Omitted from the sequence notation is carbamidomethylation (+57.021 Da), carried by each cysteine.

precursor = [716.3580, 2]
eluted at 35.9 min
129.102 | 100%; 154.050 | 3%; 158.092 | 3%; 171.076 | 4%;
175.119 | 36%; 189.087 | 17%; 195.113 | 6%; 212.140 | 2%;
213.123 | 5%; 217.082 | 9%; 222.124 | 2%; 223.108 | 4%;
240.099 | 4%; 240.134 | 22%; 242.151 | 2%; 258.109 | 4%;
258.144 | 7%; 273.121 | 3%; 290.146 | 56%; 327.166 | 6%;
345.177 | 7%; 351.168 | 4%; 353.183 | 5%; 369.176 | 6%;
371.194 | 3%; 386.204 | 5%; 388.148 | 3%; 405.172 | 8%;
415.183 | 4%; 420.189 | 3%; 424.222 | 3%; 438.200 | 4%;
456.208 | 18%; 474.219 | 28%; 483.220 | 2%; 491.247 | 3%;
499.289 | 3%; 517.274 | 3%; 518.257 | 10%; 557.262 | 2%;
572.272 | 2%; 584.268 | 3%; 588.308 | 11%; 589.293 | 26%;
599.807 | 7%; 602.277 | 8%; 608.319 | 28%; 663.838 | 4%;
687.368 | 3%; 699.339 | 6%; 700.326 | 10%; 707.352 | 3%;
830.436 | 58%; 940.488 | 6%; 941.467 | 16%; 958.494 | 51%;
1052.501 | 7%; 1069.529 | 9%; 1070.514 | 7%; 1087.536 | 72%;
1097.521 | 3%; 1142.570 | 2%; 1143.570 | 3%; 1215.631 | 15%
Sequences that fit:
1. SEKEQLQALN[Deamidated]DR (prob. 0.99)
PTMs: deamidation on N10
Molecular formula: C58H98N18O24
Calculated mass: 1430.7001 Da
Matched intensity: 77%
Organism: Homo sapiens
Precursor neutral mass: 1430.701 Da
Order not shown by the fragments: S1-E2, L6-Q7
Assignments:
129.102 | 100% ?; 154.050 | 3% ?; 158.092 | 3% y1-NH3; 171.076 | 4% ?;
175.119 | 36% y1; 189.087 | 17% a2; 195.113 | 6% ?; 212.140 | 2% ?;
213.123 | 5% ?; 217.082 | 9% b2; 222.124 | 2% ?; 223.108 | 4% ?;
240.099 | 4% internal EQ-H2O; 240.134 | 22% internal EK-H2O; 242.151 | 2% internal QL; 258.109 | 4% internal EQ;
258.144 | 7% internal EK; 273.121 | 3% y2-NH3; 290.146 | 56% y2; 327.166 | 6% b3-H2O;
345.177 | 7% b3; 351.168 | 4% ?; 353.183 | 5% internal EQL-H2O; 369.176 | 6% ?;
371.194 | 3% internal EQL; 386.204 | 5% internal KEQ; 388.148 | 3% y3-NH3; 405.172 | 8% y3;
415.183 | 4% internal ALN[Deamidated]D; 420.189 | 3% ?; 424.222 | 3% ?; 438.200 | 4% ?;
456.208 | 18% b4-H2O; 474.219 | 28% b4; 483.220 | 2% ?; 491.247 | 3% ?;
499.289 | 3% internal KEQL; 517.274 | 3% ?; 518.257 | 10% y4; 557.262 | 2% ?;
572.272 | 2% y5-NH3; 584.268 | 3% b5-H2O; 588.308 | 11% ?; 589.293 | 26% y5;
599.807 | 7% y10-NH3²⁺; 602.277 | 8% b5; 608.319 | 28% y10²⁺; 663.838 | 4% y11-H2O²⁺;
687.368 | 3% ?; 699.339 | 6% y6-H2O; 700.326 | 10% y6-NH3; 707.352 | 3% parent-H2O²⁺;
830.436 | 58% y7; 940.488 | 6% y8-H2O; 941.467 | 16% y8-NH3; 958.494 | 51% y8;
1052.501 | 7% ?; 1069.529 | 9% y9-H2O; 1070.514 | 7% y9-NH3; 1087.536 | 72% y9;
1097.521 | 3% ?; 1142.570 | 2% b10; 1143.570 | 3% b10 M+1; 1215.631 | 15% y10

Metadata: organism=Homo sapiens. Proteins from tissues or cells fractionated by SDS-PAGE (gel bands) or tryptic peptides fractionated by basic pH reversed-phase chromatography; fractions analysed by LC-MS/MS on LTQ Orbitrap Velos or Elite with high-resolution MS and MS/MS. Conditions of this sample: clinical group: histologically normal; time: adult; material: spinal cord; extract: SDS-PAGE gel protein fractionation; method: gel fractionation, LTQ Orbitrap Elite; fraction: 04. Proteolytic enzyme: trypsin. MS/MS fragmentation: HCD.